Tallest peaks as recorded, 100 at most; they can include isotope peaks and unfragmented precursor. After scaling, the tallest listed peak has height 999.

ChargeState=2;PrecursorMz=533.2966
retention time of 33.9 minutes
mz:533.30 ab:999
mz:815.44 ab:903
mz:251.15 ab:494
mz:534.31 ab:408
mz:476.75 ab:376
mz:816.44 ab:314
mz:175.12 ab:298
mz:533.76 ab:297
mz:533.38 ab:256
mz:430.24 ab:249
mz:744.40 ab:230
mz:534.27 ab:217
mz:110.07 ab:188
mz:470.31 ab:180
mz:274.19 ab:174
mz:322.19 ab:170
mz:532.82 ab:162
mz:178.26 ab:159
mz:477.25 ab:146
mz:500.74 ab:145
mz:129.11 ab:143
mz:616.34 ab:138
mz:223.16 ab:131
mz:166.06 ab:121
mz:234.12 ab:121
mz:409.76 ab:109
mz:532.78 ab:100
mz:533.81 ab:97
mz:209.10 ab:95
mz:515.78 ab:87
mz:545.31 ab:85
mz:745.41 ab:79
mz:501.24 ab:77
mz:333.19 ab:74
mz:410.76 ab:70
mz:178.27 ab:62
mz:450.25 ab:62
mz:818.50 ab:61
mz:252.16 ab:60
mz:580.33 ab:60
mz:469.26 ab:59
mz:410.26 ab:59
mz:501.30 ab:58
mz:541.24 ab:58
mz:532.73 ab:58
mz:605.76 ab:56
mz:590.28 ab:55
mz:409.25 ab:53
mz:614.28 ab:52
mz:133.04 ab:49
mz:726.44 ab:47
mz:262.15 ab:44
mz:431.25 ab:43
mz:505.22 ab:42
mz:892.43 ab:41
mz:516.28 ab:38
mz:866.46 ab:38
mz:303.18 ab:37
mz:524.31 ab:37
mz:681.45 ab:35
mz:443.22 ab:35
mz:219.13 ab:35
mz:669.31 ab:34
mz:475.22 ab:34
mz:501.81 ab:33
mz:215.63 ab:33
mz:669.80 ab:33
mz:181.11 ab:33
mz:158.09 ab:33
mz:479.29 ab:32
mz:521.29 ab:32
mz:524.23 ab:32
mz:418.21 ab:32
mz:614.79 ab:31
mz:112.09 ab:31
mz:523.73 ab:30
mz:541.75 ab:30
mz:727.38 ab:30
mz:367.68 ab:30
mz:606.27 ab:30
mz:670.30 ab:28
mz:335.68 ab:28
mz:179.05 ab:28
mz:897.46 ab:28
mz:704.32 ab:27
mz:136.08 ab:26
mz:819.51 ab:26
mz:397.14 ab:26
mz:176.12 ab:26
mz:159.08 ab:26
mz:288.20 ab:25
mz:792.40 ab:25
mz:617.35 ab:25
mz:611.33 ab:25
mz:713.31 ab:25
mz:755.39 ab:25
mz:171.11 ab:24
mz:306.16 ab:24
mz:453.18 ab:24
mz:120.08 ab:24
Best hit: LHAQAAAEVR
Estimated probability: 0.99
Theoretical neutral mass: 1064.5727 Da | Mass error: +5.6 ppm | Backbone bonds with an ion: 7 of 9 | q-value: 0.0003 | Source protein: Cytochrome P450 monooxygenase protein (RHE_PD00251, Q8KLD8) | Location: 424-433 | Observed mass: 1064.579 Da | Order not fixed by the main ion series: A6-E8
Ion assignments:
immonium H	110.07
immonium R-NH3	112.09
y1-NH3	158.09
y1	175.12
y1 M+1	176.12
HA-CO internal	181.11
HA internal	209.10
a2	223.16
b2	251.15
b2 M+1	252.16
y2	274.19
b3	322.19
b4	450.25
y9²⁺	476.75
y9²⁺ M+1	477.25
b5	521.29
parent²⁺	533.30
y5	545.31
y6	616.34
y6 M+1	617.35
y7-NH3	727.38
y7	744.40
y7 M+1	745.41
b8	792.40
y8	815.44
y8 M+1	816.44

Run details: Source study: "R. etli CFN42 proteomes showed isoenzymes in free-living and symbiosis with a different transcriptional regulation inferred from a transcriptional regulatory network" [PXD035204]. This one is from Rhizobium etli CFN 42. Proteins were cut into peptides with trypsin. Fragmentation: HCD; instrument: LTQ.